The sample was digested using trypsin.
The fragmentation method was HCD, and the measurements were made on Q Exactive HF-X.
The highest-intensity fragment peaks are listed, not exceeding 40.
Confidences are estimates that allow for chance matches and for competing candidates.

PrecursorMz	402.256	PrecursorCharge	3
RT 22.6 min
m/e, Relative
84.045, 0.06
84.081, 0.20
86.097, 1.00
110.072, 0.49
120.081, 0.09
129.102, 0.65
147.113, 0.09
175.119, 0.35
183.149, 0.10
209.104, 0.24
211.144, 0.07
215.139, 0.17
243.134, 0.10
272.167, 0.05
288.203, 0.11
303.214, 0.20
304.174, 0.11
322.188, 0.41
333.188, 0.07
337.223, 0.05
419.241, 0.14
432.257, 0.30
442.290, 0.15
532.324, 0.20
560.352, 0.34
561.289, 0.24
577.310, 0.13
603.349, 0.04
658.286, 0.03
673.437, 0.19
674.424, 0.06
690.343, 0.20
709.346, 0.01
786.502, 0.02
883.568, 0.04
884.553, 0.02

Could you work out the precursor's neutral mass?
The expression (m/z − 1.00728) × 3 evaluates to 1203.746 Da.

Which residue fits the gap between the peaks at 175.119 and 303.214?
Gap of 128.095 observed, consistent with residue mass 128.095 for lysine (K).

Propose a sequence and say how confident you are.
HAIPIIKEKR
Estimated probability: 0.99
Alternative assignments: nothing close

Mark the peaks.
immonium E-H2O = 84.05, immonium K-NH3 = 84.08, immonium L/I = 86.10, immonium H = 110.07, y1 = 175.12, IP-CO internal = 183.15, b2 = 209.10, IP internal = 211.14, y4-NH3²⁺ = 272.17, y2 = 303.21, b3-H2O = 304.17, b3 = 322.19, y5²⁺ = 337.22, b4 = 419.24, y3 = 432.26, y7²⁺ = 442.29, b5 = 532.32, y4 = 560.35, y5 = 673.44, y7 = 883.57

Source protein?
Putative ATP-dependent RNA helicase Pl10 (D1Pas1, P16381), residues 208 to 217 (shared; other genes: 2).

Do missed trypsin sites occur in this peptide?
The number of missed sites is 2: after K7 and K9.

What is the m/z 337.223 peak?
That peak, m/z 337.223, is y5²⁺: the last 5 residues (IKEKR), charge 2+.